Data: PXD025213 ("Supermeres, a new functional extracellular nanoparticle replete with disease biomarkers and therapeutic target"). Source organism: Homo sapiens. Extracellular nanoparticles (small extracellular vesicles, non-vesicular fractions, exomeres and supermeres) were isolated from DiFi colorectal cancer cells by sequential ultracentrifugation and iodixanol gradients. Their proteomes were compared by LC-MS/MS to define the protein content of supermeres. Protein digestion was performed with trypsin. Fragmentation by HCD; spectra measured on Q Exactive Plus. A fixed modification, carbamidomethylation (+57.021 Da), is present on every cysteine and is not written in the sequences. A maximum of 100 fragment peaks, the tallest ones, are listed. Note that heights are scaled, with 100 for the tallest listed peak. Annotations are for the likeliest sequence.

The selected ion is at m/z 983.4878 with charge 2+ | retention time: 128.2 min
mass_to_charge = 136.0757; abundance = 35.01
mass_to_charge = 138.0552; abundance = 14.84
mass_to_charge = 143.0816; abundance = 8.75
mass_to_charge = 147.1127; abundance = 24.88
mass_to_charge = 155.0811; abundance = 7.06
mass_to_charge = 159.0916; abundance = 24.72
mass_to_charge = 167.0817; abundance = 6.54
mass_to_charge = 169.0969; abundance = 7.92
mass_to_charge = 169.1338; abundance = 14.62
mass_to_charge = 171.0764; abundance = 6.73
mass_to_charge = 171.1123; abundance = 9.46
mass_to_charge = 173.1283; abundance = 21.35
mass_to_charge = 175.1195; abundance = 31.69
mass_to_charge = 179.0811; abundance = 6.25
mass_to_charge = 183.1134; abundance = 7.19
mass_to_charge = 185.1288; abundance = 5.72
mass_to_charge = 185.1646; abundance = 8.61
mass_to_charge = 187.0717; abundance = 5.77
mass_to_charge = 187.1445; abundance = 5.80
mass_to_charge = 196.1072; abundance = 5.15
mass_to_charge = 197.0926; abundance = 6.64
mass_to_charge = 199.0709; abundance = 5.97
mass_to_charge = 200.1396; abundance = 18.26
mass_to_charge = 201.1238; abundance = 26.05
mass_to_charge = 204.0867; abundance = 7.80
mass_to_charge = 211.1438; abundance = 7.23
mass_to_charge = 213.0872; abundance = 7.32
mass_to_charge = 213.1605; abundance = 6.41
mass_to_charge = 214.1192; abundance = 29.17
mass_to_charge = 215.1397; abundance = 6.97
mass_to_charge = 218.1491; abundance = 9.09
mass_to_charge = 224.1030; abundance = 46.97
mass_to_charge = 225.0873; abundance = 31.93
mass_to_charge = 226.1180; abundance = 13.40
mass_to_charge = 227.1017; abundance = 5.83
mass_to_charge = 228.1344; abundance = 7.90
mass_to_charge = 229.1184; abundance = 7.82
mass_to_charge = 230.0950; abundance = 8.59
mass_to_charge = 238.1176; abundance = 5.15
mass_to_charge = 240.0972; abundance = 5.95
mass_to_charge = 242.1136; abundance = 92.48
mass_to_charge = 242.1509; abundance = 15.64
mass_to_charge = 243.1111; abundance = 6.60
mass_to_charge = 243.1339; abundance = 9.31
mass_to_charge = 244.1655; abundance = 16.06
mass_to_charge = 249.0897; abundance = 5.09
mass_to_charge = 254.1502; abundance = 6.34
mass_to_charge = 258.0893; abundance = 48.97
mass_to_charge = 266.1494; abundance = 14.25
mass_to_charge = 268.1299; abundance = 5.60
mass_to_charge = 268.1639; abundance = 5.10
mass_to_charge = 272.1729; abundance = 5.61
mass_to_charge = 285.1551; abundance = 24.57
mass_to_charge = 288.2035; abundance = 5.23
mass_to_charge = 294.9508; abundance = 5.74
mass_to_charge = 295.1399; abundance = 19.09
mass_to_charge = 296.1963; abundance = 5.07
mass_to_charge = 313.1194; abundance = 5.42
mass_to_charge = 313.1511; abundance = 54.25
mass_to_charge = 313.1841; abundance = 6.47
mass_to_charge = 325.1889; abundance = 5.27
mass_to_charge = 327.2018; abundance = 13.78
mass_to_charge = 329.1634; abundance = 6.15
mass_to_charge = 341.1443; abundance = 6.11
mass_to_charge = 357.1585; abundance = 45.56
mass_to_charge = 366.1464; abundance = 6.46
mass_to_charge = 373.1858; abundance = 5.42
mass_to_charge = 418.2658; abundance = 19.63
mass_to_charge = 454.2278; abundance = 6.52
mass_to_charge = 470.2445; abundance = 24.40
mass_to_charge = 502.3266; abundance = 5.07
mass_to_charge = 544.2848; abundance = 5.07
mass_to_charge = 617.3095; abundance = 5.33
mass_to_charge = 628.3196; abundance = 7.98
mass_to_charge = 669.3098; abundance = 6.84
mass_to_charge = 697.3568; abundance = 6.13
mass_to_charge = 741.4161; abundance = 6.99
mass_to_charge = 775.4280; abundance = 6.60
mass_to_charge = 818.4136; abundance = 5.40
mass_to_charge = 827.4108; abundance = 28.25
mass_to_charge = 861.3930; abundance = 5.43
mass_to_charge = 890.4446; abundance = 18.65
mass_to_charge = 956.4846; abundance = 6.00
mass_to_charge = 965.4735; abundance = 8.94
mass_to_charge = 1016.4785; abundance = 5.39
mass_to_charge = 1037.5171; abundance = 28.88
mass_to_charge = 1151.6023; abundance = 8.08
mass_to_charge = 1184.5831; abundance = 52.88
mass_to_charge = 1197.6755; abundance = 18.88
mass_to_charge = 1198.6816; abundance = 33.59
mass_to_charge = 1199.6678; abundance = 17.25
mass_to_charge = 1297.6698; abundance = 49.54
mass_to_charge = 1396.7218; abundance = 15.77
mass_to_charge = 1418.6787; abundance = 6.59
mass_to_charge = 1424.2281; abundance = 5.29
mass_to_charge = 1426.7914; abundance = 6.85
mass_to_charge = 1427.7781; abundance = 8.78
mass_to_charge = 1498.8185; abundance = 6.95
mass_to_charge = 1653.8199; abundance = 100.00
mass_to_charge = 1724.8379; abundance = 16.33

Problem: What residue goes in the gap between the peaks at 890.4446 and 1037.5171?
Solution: Difference 147.0725, in line with phenylalanine (F) (residue mass 147.0684).

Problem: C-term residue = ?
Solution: It is lysine (K).

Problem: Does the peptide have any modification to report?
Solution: Yes. Mods: acetylation on the N-terminus.

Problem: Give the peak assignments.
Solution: 143.0816 = a(1), 147.1127 = y(1), 169.0969 = AP internal, 171.0764 = b(1), 185.1288 = IA internal, 185.1646 = VL-CO internal, 200.1396 = y(2)-H2O, 201.1238 = y(2)-NH3, 213.1605 = VL internal, 214.1192 = a(2), 215.1397 = EL-CO internal, 218.1491 = y(2), 224.1030 = b(2)-H2O, 225.0873 = b(2)-NH3, 229.1184 = LD internal, 230.0950 = PC-CO internal, 242.1136 = b(2), 243.1339 = EL internal, 258.0893 = PC internal, 285.1551 = a(3), 295.1399 = b(3)-H2O, 313.1511 = b(3), 357.1585 = PCV internal, 418.2658 = y(4), 470.2445 = PCVL internal, 617.3095 = PCVLF internal, 669.3098 = b(6), 775.4280 = y(7), 818.4136 = y(14)-H2O^2, 827.4108 = y(14)^2, 890.4446 = y(8), 1037.5171 = y(9), 1184.5831 = y(10), 1297.6698 = y(11), 1396.7218 = y(12), 1653.8199 = y(14), 1724.8379 = y(15)

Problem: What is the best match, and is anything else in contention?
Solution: (+42.01)-QAAPCVLFFDELDSIAK [0.85]